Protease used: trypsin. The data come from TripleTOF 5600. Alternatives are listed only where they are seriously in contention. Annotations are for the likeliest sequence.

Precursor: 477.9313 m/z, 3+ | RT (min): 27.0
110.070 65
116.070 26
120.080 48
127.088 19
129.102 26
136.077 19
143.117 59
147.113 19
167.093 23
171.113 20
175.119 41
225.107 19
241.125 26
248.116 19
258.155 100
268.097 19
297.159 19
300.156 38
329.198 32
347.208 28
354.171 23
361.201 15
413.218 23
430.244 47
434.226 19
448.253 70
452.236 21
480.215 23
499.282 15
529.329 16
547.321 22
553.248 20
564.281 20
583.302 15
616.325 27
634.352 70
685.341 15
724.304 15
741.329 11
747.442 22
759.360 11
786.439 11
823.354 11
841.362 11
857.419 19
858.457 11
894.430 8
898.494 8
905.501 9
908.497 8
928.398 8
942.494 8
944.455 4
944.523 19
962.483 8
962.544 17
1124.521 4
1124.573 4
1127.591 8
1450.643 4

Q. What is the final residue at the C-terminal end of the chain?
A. That is arginine (R).

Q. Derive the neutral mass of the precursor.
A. 1430.772 Da, obtained as 3 × (m/z − 1.00728).

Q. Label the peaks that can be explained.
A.
- 175.119: y(1)
- 347.208: y(3)
- 448.253: y(4)
- 547.321: y(5)
- 634.352: y(6)
- 747.442: y(7)
- 905.501: y(9)
- 171.113: b(2)
- 300.156: b(3)
- 258.155: y(2)-H2O
- 329.198: y(3)-H2O
- 430.244: y(4)-H2O
- 944.523: y(10)-H2O
- 143.117: a(2)

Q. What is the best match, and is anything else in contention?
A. GIEAVGGTLSVTATR (99%)

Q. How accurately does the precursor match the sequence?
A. By calculation the m/z is 477.9316, which means an error of -0.6 ppm.

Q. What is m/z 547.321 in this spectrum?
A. Identity of m/z 547.321: y(5) - the last 5 residues (VTATR), charge 1+.